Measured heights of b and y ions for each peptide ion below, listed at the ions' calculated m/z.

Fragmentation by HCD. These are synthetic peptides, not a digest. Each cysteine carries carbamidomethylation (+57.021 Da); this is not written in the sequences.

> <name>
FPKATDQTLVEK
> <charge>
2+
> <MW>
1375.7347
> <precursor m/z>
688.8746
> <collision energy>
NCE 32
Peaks
MZ=147.11 int=92 ann=y1
MZ=245.13 int=12 ann=b2
MZ=276.16 int=100 ann=y2
MZ=373.22 int=12 ann=b3
MZ=375.22 int=17 ann=y3
MZ=566.81 int=21 ann=y10^2
MZ=615.34 int=62 ann=y11^2
MZ=933.49 int=37 ann=y8
MZ=1002.53 int=12 ann=b9
MZ=1004.53 int=64 ann=y9
MZ=1101.59 int=13 ann=b10
MZ=1132.62 int=45 ann=y10

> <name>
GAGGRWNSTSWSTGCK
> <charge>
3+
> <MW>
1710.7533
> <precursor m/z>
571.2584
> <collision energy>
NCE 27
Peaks
MZ=129.07 int=24 ann=b2
MZ=147.11 int=87 ann=y1
MZ=186.09 int=9 ann=b3
MZ=364.16 int=26 ann=y3
MZ=369.67 int=13 ann=y6^2
MZ=393.69 int=14 ann=b8^2
MZ=413.18 int=9 ann=y7^2
MZ=444.21 int=8 ann=b9^2
MZ=465.21 int=21 ann=y4
MZ=552.24 int=64 ann=y5
MZ=699.33 int=10 ann=b7
MZ=738.32 int=47 ann=y6
MZ=763.84 int=10 ann=y13^2
MZ=786.36 int=10 ann=b8
MZ=792.35 int=100 ann=y14^2
MZ=825.36 int=56 ann=y7
MZ=887.41 int=10 ann=b9
MZ=926.40 int=11 ann=y8
MZ=974.44 int=12 ann=b10

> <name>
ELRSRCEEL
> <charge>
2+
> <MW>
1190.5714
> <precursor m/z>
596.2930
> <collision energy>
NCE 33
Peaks
MZ=132.10 int=8 ann=y1
MZ=243.13 int=11 ann=b2
MZ=399.24 int=4 ann=b3
MZ=401.70 int=6 ann=b6^2
MZ=466.22 int=28 ann=b7^2
MZ=475.23 int=27 ann=y7^2
MZ=530.75 int=53 ann=b8^2
MZ=531.77 int=100 ann=y8^2
MZ=706.32 int=3 ann=y5
MZ=793.35 int=16 ann=y6

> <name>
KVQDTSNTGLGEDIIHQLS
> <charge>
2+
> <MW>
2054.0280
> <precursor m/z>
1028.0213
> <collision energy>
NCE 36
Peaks
MZ=106.05 int=7 ann=y1
MZ=110.07 int=100 ann=immonium H
MZ=219.13 int=2 ann=y2
MZ=228.17 int=10 ann=b2
MZ=347.19 int=13 ann=y3
MZ=356.23 int=19 ann=b3
MZ=471.26 int=29 ann=b4
MZ=484.25 int=90 ann=y4
MZ=522.77 int=3 ann=b10^2
MZ=551.28 int=2 ann=b11^2
MZ=572.30 int=9 ann=b5
MZ=597.34 int=12 ann=y5
MZ=615.80 int=1 ann=b12^2
MZ=659.34 int=6 ann=b6
MZ=673.32 int=10 ann=b13^2
MZ=729.86 int=2 ann=b14^2
MZ=773.38 int=11 ann=b7
MZ=786.40 int=1 ann=b15^2
MZ=825.45 int=4 ann=y7
MZ=854.93 int=18 ann=b16^2
MZ=874.43 int=9 ann=b8
MZ=914.44 int=3 ann=y17^2
MZ=918.96 int=20 ann=b17^2
MZ=931.45 int=8 ann=b9
MZ=954.49 int=2 ann=y8
MZ=975.50 int=6 ann=b18^2
MZ=1011.51 int=10 ann=y9
MZ=1044.53 int=11 ann=b10
MZ=1124.59 int=2 ann=y10
MZ=1181.62 int=6 ann=y11
MZ=1230.60 int=4 ann=b12
MZ=1282.66 int=4 ann=y12
MZ=1345.62 int=13 ann=b13
MZ=1396.71 int=2 ann=y13
MZ=1458.71 int=5 ann=b14
MZ=1483.74 int=2 ann=y14
MZ=1571.79 int=2 ann=b15

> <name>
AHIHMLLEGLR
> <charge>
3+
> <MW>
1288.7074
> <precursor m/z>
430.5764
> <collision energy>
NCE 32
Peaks
MZ=175.12 int=36 ann=y1
MZ=209.10 int=31 ann=b2
MZ=230.13 int=12 ann=b4^2
MZ=288.20 int=4 ann=y2
MZ=294.18 int=2 ann=y5^2
MZ=295.65 int=18 ann=b5^2
MZ=322.19 int=34 ann=b3
MZ=345.22 int=62 ann=y3
MZ=352.19 int=11 ann=b6^2
MZ=408.73 int=1 ann=b7^2
MZ=459.25 int=73 ann=b4
MZ=473.25 int=1 ann=b8^2
MZ=474.27 int=89 ann=y4
MZ=484.77 int=11 ann=y8^2
MZ=541.31 int=2 ann=y9^2
MZ=587.35 int=100 ann=y5
MZ=590.29 int=41 ann=b5
MZ=609.84 int=1 ann=y10^2
MZ=700.44 int=35 ann=y6
MZ=703.37 int=14 ann=b6
MZ=816.45 int=1 ann=b7
MZ=831.48 int=17 ann=y7
MZ=968.53 int=3 ann=y8

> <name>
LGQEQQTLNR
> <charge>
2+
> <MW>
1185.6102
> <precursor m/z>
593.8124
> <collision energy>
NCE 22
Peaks
MZ=171.11 int=9 ann=b2
MZ=175.12 int=24 ann=y1
MZ=289.16 int=59 ann=y2
MZ=299.17 int=49 ann=b3
MZ=380.21 int=1 ann=y6^2
MZ=402.25 int=37 ann=y3
MZ=428.21 int=42 ann=b4
MZ=444.73 int=3 ann=y7^2
MZ=503.29 int=69 ann=y4
MZ=508.76 int=100 ann=y8^2
MZ=537.27 int=64 ann=y9^2
MZ=556.27 int=28 ann=b5
MZ=631.35 int=72 ann=y5
MZ=684.33 int=24 ann=b6
MZ=759.41 int=65 ann=y6
MZ=785.38 int=10 ann=b7
MZ=888.45 int=63 ann=y7
MZ=898.46 int=13 ann=b8
MZ=1012.51 int=8 ann=b9
MZ=1016.51 int=5 ann=y8
MZ=1073.53 int=14 ann=y9

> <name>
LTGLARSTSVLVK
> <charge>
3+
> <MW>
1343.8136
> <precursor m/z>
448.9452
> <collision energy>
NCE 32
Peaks
MZ=147.11 int=39 ann=y1
MZ=215.14 int=18 ann=b2
MZ=246.18 int=26 ann=y2
MZ=272.16 int=1 ann=b3
MZ=359.27 int=7 ann=y3
MZ=444.25 int=1 ann=b9^2
MZ=480.80 int=8 ann=y9^2
MZ=493.79 int=3 ann=b10^2
MZ=537.34 int=4 ann=y10^2
MZ=565.85 int=100 ann=y11^2
MZ=616.37 int=99 ann=y12^2
MZ=733.45 int=2 ann=y7
MZ=986.56 int=17 ann=b10

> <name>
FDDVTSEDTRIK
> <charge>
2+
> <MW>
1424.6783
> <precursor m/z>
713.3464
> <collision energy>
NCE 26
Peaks
MZ=147.11 int=6 ann=y1
MZ=260.20 int=4 ann=y2
MZ=263.10 int=13 ann=b2
MZ=378.13 int=70 ann=b3
MZ=416.30 int=1 ann=y3
MZ=475.25 int=7 ann=y8^2
MZ=477.20 int=18 ann=b4
MZ=517.35 int=29 ann=y4
MZ=524.79 int=19 ann=y9^2
MZ=578.25 int=10 ann=b5
MZ=582.30 int=48 ann=y10^2
MZ=583.75 int=6 ann=b10^2
MZ=632.37 int=14 ann=y5
MZ=639.81 int=17 ann=y11^2
MZ=665.28 int=2 ann=b6
MZ=761.42 int=15 ann=y6
MZ=794.32 int=1 ann=b7
MZ=848.45 int=56 ann=y7
MZ=909.35 int=6 ann=b8
MZ=949.49 int=100 ann=y8
MZ=1048.56 int=9 ann=y9
MZ=1163.59 int=13 ann=y10
MZ=1166.50 int=4 ann=b10
MZ=1278.62 int=4 ann=y11
MZ=1279.58 int=7 ann=b11

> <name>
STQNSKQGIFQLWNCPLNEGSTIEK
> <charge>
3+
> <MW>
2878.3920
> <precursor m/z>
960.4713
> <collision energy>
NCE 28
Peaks
MZ=147.11 int=9 ann=y1
MZ=276.16 int=10 ann=y2
MZ=431.19 int=5 ann=b4
MZ=490.29 int=7 ann=y4
MZ=518.22 int=5 ann=b5
MZ=544.29 int=21 ann=y10^2
MZ=546.28 int=4 ann=b10^2
MZ=577.32 int=6 ann=y5
MZ=610.31 int=10 ann=b11^2
MZ=624.30 int=14 ann=y11^2
MZ=634.34 int=19 ann=y6
MZ=646.32 int=6 ann=b6
MZ=666.85 int=15 ann=b12^2
MZ=681.32 int=5 ann=y12^2
MZ=759.89 int=8 ann=b13^2
MZ=763.38 int=12 ann=y7
MZ=774.36 int=13 ann=y13^2
MZ=774.37 int=13 ann=b7
MZ=816.91 int=6 ann=b14^2
MZ=830.90 int=4 ann=y14^2
MZ=831.40 int=4 ann=b8
MZ=877.43 int=23 ann=y8
MZ=896.93 int=13 ann=b15^2
MZ=944.48 int=27 ann=b9
MZ=990.51 int=10 ann=y9
MZ=1087.56 int=100 ann=y10
MZ=1091.55 int=11 ann=b10
MZ=1181.60 int=4 ann=y20^2
MZ=1219.61 int=17 ann=b11
MZ=1247.59 int=33 ann=y11
MZ=1332.69 int=17 ann=b12
MZ=1361.64 int=39 ann=y12
MZ=1518.77 int=4 ann=b13
MZ=1547.72 int=16 ann=y13
MZ=1632.81 int=4 ann=b14

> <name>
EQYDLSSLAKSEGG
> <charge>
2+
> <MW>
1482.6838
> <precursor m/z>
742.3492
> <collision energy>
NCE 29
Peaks
MZ=133.06 int=15 ann=y2
MZ=258.11 int=87 ann=b2
MZ=262.10 int=3 ann=y3
MZ=349.14 int=11 ann=y4
MZ=421.17 int=8 ann=b3
MZ=477.23 int=71 ann=y5
MZ=536.20 int=11 ann=b4
MZ=548.27 int=73 ann=y6
MZ=613.80 int=2 ann=y12^2
MZ=649.28 int=9 ann=b5
MZ=661.35 int=28 ann=y7
MZ=677.83 int=2 ann=y13^2
MZ=736.31 int=4 ann=b6
MZ=748.38 int=59 ann=y8
MZ=823.35 int=2 ann=b7
MZ=835.42 int=100 ann=y9
MZ=936.43 int=2 ann=b8
MZ=948.50 int=37 ann=y10
MZ=1007.47 int=3 ann=b9
MZ=1063.53 int=39 ann=y11
MZ=1222.59 int=2 ann=b11
MZ=1226.59 int=54 ann=y12

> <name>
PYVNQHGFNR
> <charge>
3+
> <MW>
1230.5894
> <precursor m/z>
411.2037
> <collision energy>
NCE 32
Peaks
MZ=175.12 int=27 ann=y1
MZ=261.12 int=20 ann=b2
MZ=289.16 int=7 ann=y2
MZ=315.66 int=26 ann=y5^2
MZ=379.69 int=7 ann=y6^2
MZ=436.23 int=14 ann=y3
MZ=436.71 int=34 ann=y7^2
MZ=474.23 int=5 ann=b4
MZ=486.24 int=27 ann=y8^2
MZ=493.25 int=100 ann=y4
MZ=567.78 int=29 ann=y9^2
MZ=602.29 int=7 ann=b5
MZ=630.31 int=53 ann=y5
MZ=758.37 int=14 ann=y6
MZ=872.41 int=36 ann=y7

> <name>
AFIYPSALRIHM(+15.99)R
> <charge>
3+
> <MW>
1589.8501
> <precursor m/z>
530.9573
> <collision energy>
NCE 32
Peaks
MZ=175.12 int=10 ann=y1
MZ=219.11 int=55 ann=b2
MZ=332.20 int=15 ann=b3
MZ=456.76 int=2 ann=y7^2
MZ=500.28 int=7 ann=y8^2
MZ=510.29 int=1 ann=b9^2
MZ=548.81 int=100 ann=y9^2
MZ=572.30 int=1 ann=y4
MZ=630.34 int=92 ann=y10^2
MZ=686.88 int=89 ann=y11^2
MZ=760.41 int=4 ann=y12^2

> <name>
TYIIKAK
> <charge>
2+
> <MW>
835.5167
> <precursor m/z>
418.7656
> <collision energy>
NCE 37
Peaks
MZ=147.11 int=37 ann=y1
MZ=218.15 int=100 ann=y2
MZ=265.12 int=59 ann=b2
MZ=286.71 int=3 ann=y5^2
MZ=346.24 int=97 ann=y3
MZ=459.33 int=60 ann=y4
MZ=572.41 int=54 ann=y5
MZ=735.48 int=6 ann=y6